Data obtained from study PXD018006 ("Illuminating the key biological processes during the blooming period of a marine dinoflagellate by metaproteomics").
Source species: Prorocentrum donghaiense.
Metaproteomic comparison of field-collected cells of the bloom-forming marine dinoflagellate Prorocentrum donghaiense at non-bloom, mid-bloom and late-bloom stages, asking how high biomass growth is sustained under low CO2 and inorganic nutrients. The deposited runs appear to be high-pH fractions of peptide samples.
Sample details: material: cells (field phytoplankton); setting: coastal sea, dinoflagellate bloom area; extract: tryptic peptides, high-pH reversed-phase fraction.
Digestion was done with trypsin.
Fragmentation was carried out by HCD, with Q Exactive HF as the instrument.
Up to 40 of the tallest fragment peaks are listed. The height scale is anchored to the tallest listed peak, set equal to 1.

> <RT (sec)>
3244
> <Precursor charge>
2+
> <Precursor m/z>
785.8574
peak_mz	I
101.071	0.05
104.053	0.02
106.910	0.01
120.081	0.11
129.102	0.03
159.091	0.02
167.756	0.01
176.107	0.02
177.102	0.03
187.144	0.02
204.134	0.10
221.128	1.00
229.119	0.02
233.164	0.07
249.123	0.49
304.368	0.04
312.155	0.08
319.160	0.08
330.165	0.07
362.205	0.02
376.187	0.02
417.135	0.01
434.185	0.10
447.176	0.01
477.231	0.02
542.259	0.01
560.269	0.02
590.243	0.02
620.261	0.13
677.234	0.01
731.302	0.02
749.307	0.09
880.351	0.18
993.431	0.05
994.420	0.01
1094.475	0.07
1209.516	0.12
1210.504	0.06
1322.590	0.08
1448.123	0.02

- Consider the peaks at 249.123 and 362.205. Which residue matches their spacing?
  Delta = 113.082; match: leucine or isoleucine (L/I) (residue mass 113.084).

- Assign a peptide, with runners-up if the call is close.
  TFIDTIMEWDDGK
Certainty: 99%

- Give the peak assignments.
  104.05 -> immonium M; 120.08 -> immonium F; 129.10 -> y1-H2O; 159.09 -> immonium W; 204.13 -> y2; 221.13 -> a2; 229.12 -> int ID; 249.12 -> b2; 312.16 -> int IDT-H2O; 319.16 -> y3; 330.17 -> int IDT; 362.21 -> b3; 376.19 -> int FID; 434.19 -> y4; 477.23 -> b4; 560.27 -> b5-H2O; 620.26 -> y5; 731.30 -> y6-H2O; 749.31 -> y6; 880.35 -> y7; 993.43 -> y8; 1094.48 -> y9; 1209.52 -> y10; 1322.59 -> y11